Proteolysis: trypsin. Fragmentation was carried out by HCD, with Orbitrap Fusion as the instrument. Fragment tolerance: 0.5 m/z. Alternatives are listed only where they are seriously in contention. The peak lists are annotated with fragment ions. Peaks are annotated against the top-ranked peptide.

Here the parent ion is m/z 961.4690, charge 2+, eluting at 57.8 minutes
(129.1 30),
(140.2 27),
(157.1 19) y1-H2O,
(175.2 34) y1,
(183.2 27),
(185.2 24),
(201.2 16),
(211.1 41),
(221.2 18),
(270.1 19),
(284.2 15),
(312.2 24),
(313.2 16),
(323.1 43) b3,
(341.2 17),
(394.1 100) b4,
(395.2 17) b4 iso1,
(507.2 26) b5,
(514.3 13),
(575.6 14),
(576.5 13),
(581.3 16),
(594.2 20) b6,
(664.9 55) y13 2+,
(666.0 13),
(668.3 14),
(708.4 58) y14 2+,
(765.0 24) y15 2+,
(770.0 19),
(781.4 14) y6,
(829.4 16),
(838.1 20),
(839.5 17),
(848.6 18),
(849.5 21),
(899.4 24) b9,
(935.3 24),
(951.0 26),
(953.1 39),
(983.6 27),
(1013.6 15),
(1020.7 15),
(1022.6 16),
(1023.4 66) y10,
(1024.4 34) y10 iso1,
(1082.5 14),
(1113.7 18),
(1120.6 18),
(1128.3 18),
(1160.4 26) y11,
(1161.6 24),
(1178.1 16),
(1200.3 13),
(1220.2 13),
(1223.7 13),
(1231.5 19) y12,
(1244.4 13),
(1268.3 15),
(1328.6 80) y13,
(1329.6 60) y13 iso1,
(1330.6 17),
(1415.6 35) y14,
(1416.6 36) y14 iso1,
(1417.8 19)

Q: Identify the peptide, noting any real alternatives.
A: [Gln->pyro-Glu]-QNPALSPAHGGAGPTFNFR
Probability: 99%

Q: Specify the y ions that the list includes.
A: y1, y6, y10, y11, y12, y13, y14 and y15.

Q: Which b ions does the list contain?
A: b3, b4, b5, b6 and b9.

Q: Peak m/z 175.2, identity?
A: The peak at m/z 175.2 is the ion y1, which here means the last residue (R), charge 1+.

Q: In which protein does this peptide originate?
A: Storkhead-box protein 2 (Stox2, Q499E5), residues 881 to 899.